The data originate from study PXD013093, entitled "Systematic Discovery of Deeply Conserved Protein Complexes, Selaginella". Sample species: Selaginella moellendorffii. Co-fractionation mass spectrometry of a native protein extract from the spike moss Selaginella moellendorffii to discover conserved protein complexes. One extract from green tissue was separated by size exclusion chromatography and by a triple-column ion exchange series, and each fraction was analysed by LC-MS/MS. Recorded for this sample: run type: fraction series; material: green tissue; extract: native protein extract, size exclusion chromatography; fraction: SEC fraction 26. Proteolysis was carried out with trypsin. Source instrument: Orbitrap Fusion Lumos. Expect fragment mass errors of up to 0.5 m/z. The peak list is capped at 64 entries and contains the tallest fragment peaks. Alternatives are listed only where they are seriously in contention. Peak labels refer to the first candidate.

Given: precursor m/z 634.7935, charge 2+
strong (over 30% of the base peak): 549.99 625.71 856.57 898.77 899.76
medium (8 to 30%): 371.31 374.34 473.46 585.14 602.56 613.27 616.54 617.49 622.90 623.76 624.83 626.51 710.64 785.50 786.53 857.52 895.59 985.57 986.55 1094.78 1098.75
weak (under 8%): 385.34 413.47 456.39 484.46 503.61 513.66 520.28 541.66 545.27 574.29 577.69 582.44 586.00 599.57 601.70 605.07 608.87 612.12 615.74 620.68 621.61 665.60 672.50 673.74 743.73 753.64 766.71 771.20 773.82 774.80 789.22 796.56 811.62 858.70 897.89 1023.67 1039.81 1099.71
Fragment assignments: 625.71 is precursor-H2O 2+ | 473.46 is y4 | 895.59 is b8 | 602.56 is y5 | 374.34 is y3 | 1094.78 is b10 | 1023.67 is b9 | 796.56 is b7 | 456.39 is y4-NH3 | 520.28 is b5
Peptide candidates:
* (ac)-MAGM(ox)AM(ox)EVKAR [50%]
* (ac)-M(ox)AGM(ox)AMEVKAR [20%]
* (ac)-M(ox)AGMAM(ox)EVKAR [20%]
The peaks do not settle the modification site.
Protein: Uncharacterized protein (SELMODRAFT_429754, D8T769)
Precursor neutral mass: 1267.572 Da